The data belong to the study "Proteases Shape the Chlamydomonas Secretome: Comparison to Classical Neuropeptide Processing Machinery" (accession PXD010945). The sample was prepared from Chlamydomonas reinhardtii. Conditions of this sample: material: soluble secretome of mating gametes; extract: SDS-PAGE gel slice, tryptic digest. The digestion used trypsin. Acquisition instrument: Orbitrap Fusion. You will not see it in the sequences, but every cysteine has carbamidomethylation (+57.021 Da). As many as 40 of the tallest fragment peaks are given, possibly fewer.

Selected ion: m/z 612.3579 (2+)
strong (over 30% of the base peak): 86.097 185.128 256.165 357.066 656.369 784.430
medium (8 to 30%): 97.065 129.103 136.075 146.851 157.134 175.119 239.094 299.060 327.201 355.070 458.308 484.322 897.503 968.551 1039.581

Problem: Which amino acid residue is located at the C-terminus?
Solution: The residue is arginine (R).

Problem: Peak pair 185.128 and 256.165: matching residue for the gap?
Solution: Spacing 71.037 -> alanine (A), residue mass 71.037.

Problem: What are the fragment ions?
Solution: 86.10: imm. L/I | 784.43: y7 | 256.17: b3 | 656.37: y6 | 185.13: b2 | 897.50: y8 | 157.13: a2 | 484.32: y4 | 968.55: y9 | 327.20: b4 | 1039.58: y10 | 175.12: y1

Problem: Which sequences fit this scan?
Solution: ALAALQGDVLPR
Estimated probability: 99%

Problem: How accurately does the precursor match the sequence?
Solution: We calculate m/z 612.3590, so the error is -1.7 ppm.